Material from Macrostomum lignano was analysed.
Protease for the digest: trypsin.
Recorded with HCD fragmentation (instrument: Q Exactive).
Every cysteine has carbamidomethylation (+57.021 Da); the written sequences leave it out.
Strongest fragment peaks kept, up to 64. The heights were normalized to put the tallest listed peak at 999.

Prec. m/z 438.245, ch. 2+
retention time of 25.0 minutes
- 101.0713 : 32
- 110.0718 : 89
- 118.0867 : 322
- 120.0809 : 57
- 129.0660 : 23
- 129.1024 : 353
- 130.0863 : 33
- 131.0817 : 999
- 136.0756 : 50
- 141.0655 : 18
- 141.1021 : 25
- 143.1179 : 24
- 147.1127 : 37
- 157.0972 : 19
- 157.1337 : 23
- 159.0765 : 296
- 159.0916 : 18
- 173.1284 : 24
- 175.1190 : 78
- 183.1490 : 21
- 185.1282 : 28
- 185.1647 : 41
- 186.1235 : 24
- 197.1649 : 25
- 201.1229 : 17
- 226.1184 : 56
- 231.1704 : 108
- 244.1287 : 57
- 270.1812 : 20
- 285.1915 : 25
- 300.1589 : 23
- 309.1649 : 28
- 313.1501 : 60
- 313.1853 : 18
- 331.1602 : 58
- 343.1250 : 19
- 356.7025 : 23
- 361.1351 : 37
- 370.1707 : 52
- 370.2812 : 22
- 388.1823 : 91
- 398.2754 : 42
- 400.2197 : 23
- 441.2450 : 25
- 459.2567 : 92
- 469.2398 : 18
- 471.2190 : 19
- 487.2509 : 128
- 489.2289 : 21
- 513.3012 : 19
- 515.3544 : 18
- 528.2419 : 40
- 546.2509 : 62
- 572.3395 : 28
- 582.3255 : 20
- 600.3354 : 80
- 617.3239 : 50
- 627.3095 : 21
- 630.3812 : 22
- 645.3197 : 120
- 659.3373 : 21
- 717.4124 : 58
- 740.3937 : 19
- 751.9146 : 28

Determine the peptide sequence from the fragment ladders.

Precursor record: m/z 438.245 | charge 2+ | neutral mass 874.475 Da.

y series read C-terminus first; origin at water plus a proton (19.018):
y1 118.0867: +99.0689 = V
y2 231.1704: +113.0837 = L/I
y(n) 515.3544: +284.1840 = possibly K + R
y(n) 630.3812: +115.0268 = D
y(n) 717.4124: +87.0312 = S
Gap between the last y ion and the whole peptide (MH+): 158.07 = possibly A + S, or G + T

Beginning at a proton (1.007), read the b ions from the N-terminus:
b2 159.0765: +158.0692 = possibly A + S, or G + T
b4 361.1351: +202.0586 = possibly A + M, or D + S
b5 489.2289: +128.0938 = K
b6 546.2509: +57.0220 = G
b7 645.3197: +99.0688 = V
Going from the last b ion to the whole peptide (MH+ minus water): 212.15 = possibly L/I + V

Partial sequence: {158.0692}SDKGVLV. L = Leu or Ile.

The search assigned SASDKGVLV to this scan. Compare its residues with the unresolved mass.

158.0692: SA, 158.069 by calculation
Total: 874.476 Da calculated, 874.475 Da from the precursor.

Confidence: almost certain
Fragment assignments: 118.0867 y1; 129.1024 internal-GV-CO; 131.0817 a2; 141.0655 b2-H2O; 157.0972 internal-GV; 159.0765 b2; 186.1235 internal-KG; 231.1704 y2; 244.1287 internal-DK; 270.1812 internal-GVL; 285.1915 internal-KGV; 313.1501 internal-SDK-H2O; 331.1602 internal-SDK; 343.1250 b4-H2O; 361.1351 b4; 388.1823 internal-SDKG; 398.2754 internal-KGVL; 400.2197 internal-DKGV; 471.2190 b5-H2O; 489.2289 b5; 515.3544 y5; 528.2419 b6-H2O; 546.2509 b6; 617.3239 a7; 627.3095 b7-H2O; 630.3812 y6; 645.3197 b7; 717.4124 y7; 740.3937 b8-H2O